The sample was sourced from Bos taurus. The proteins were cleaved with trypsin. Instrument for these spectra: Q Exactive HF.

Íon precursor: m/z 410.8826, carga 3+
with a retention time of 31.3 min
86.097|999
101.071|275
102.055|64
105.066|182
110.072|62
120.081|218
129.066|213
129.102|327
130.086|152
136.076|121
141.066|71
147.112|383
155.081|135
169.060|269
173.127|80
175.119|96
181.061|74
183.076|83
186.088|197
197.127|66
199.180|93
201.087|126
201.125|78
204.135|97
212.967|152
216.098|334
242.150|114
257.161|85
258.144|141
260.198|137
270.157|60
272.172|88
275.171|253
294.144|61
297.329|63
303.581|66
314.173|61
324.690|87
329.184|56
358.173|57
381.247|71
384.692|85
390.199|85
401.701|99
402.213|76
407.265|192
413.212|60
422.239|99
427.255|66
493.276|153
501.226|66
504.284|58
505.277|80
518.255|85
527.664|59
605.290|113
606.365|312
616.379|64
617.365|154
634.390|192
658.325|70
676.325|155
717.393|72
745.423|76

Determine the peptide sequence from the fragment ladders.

The neutral mass of the precursor (m/z 410.8826, 3+) is 1229.626 Da.

The y-ion series, read from the C-terminus, with a start of 19.018 (water plus a proton):
y1 147.112: +128.094 = K
y2 275.171: +128.059 = Q
y3 390.199: +115.028 = D
y4 518.255: +128.056 = Q
y5 605.290: +87.035 = S
y6 676.325: +71.035 = A
From the end of the y ladder to the whole peptide (MH+): 554.31 = a gap (residues unknown)

b series, read from the N-terminus, starting from a proton (1.007):
b2 201.087: +200.080 = a mass that would fit A + E
b3 314.173: +113.086 = L/I
b4 427.255: +113.082 = L/I

The complement of y 676.325 lies 128.06 from b 427.255: Q

Result: [200.080]LLQASQDQK, incomplete where a mass is shown. Read L as L or I.

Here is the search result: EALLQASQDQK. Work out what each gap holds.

Gap 200.080 -> EA (200.080)
Peptide mass: 1229.625 Da (calculated).

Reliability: very strong, 99%
Fragment annotation: {"147.11": "y1", "275.17": "y2", "390.20": "y3", "518.26": "y4", "605.29": "y5", "676.33": "y6", "201.09": "b2", "314.17": "b3", "427.26": "b4", "129.10": "y1-H2O", "130.09": "y1-NH3", "257.16": "y2-H2O", "258.14": "y2-NH3", "501.23": "y4-NH3", "294.14": "y5-H2O++", "658.33": "y6-H2O", "183.08": "b2-H2O", "102.06": "a1", "86.10": "immonium L/I", "101.07": "immonium Q"}